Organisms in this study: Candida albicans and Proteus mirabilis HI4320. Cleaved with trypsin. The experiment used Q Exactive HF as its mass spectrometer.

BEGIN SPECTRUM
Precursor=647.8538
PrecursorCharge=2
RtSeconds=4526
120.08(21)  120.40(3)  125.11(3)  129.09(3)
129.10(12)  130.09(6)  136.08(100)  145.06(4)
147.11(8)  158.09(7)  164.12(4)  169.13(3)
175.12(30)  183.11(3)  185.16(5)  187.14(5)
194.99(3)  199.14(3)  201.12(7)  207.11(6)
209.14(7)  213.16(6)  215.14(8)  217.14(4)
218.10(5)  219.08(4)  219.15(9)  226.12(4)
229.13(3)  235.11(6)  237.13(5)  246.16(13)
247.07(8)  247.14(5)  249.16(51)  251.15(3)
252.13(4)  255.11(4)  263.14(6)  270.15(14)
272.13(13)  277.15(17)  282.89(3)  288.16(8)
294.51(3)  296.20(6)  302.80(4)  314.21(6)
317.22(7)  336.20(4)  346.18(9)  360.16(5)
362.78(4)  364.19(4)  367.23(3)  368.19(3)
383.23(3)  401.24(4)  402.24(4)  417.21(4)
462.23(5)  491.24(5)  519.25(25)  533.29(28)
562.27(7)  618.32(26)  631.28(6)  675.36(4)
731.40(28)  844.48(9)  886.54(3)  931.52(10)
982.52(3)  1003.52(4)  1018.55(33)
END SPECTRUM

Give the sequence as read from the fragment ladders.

Precursor: m/z 647.8538; charge: 2+; neutral mass: 1293.693 Da.

y ions in order from the C-terminus, measured from water plus a proton (19.018):
y1 175.12: +156.10 = R
y2 246.16: +71.04 = A
y4 462.23: +216.07 = tentatively D + T, or E + S, order unknown
y5 519.25: +57.02 = G
y6 618.32: +99.07 = V
y7 731.40: +113.08 = L/I
y8 844.48: +113.08 = L/I
y9 931.52: +87.04 = S
y10 1018.55: +87.03 = S
From the end of the y ladder to the whole peptide (MH+): 276.15 = tentatively L/I + Y, order unknown

The b series goes from the N-terminus, and its starting value is a proton (1.007):
b2 277.15: +276.14 = tentatively L/I + Y, order unknown
b3 364.19: +87.04 = S

These singly charged ions give only part of the sequence: [276.14 Da]SSLLVG[216.07 Da]AR. Leu and Ile weigh the same, so both are written L.

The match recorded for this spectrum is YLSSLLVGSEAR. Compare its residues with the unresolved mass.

276.14: YL, 276.147 by calculation
216.07: SE, 216.075 by calculation
Peptide mass: 1293.693 Da (calculated).

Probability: 0.99
Fragment matches: y1 at 175.12, y2 at 246.16, y4 at 462.23, y5 at 519.25, y6 at 618.32, y7 at 731.40, y8 at 844.48, y9 at 931.52, y10 at 1018.55, b2 at 277.15, b3 at 364.19, y1-NH3 at 158.09, y2-NH3 at 229.13, b3-H2O at 346.18, a2 at 249.16, int(GS) at 145.06, int(LS-H2O) at 183.11, int(LV-CO) at 185.16, int(LS) at 201.12, int(LV) at 213.16, int(LSS-H2O) at 270.15, int(LSS) at 288.16, int(SLL-H2O) at 296.20, int(SLL) at 314.21, imm(Y) at 136.08